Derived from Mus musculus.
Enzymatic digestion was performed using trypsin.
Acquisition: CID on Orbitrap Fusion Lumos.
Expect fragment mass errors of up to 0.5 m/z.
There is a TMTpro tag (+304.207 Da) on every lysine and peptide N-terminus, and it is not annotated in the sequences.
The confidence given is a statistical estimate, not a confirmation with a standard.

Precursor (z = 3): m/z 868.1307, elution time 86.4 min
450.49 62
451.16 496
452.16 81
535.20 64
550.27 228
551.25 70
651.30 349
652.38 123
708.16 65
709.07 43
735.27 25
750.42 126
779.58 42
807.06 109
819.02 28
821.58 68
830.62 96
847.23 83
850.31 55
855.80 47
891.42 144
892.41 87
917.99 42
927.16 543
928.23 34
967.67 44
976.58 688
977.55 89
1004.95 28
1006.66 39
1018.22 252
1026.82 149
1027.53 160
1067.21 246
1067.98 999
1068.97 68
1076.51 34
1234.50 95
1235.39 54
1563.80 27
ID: TEPTEDSGISLEM[+15.9949]AAVTVK, probability 99%
Modifications: oxidation on M13; Monoisotopic mass: 2601.3704 Da; Error: -0.1 ppm; Matched intensity: 74%; Stretches of unproven order: T1-E2, P3-I9, S10-E12
Matched peaks: 451.16 y1, 550.27 y2, 651.30 y3, 750.42 y4, 821.58 y5, 535.20 b2, 1234.50 b9, 1563.80 b12, 855.80 b13²⁺, 891.42 b14²⁺, 927.16 b15²⁺, 976.58 b16²⁺, 1026.82 b17²⁺, 1076.51 b18²⁺, 917.99 b15-H2O²⁺, 847.23 b13-H2O²⁺ or b13-NH3²⁺, 1067.98 b18-H2O²⁺ or b18-NH3²⁺, 452.16 y1 iso1, 551.25 y2 iso1, 652.38 y3 iso1, 1235.39 b9 iso1